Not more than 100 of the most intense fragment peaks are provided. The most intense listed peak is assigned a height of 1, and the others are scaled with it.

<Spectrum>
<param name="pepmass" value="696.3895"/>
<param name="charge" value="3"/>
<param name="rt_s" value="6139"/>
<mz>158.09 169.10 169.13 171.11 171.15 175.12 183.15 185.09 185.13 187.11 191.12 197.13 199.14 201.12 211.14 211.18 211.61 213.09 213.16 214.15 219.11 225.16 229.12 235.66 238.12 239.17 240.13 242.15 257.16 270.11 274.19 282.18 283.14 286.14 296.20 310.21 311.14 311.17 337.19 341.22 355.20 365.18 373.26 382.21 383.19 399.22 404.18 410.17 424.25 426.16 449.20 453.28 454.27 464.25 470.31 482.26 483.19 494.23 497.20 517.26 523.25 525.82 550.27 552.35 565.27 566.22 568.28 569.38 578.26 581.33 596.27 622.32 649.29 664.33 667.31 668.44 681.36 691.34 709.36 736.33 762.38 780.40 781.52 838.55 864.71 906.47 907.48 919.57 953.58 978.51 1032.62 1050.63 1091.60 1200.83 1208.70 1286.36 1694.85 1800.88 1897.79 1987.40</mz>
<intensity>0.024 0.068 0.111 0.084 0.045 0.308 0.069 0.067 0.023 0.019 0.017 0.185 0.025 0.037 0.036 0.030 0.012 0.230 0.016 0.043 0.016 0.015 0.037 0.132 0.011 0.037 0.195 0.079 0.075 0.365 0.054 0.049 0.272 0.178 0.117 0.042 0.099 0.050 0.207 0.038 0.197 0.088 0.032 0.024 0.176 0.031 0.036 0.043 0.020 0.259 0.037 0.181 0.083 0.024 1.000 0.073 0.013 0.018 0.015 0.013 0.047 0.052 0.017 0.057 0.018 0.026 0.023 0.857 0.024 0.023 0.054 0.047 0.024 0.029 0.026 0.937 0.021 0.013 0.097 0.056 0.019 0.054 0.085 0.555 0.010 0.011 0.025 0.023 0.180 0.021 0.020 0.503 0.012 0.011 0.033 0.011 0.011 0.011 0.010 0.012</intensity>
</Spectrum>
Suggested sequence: FYDIGIAVSAPDGLVVPVVR - 0.99
Modified residues: none
Theoretical neutral mass: 2086.1463 Da
Precursor mass error: +0.2 ppm
Bond coverage: 16 of 19
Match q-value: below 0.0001
Source protein: Dihydrolipoyllysine-residue succinyltransferase component of 2-oxoglutarate dehydrogenase complex (sucB, A0A0B6AH74)
Taxon: Priestia megaterium
Measured neutral mass: 2086.147 Da
Explained peaks:
470.31 y4
668.44 y6
569.38 y5
838.55 y8
1050.63 y10
270.11 PDG internal
175.12 y1
283.14 a2
426.16 b3
213.09 PD internal
355.20 VSAP internal
197.13 VP internal
453.28 y4-NH3
953.58 y9
383.19 PDGL internal
235.66 y4++
296.20 VVP internal
169.13 VP-CO internal
311.14 b2
709.36 b6
781.52 y7
171.11 IG internal
242.15 GIA internal
257.16 y2-NH3
482.26 PDGLV internal
169.10 AP internal
185.09 PD-CO internal
552.35 y5-NH3
596.27 b5
780.40 b7
274.19 y2
525.82 y10++
171.15 VV-CO internal
341.22 GIAV internal
229.12 DI internal
201.12 DI-CO internal
449.20 YDIG internal
1208.70 y12
373.26 y3
399.22 DIGI internal
199.14 VV internal
158.09 y1-NH3
578.26 b5-H2O
568.28 a5
185.13 IA internal
581.33 PDGLVV internal
681.36 a6
1032.62 y10-H2O
187.11 VS internal
762.38 b7-H2O
213.16 LV internal
691.34 b6-H2O

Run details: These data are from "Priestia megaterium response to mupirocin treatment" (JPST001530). The material is from Priestia megaterium NBRC 15308 = ATCC 14581. Proteomic analysis of Priestia megaterium cells on a Q Exactive mass spectrometer. Peptides were generated by digestion with trypsin. The data come from Q Exactive.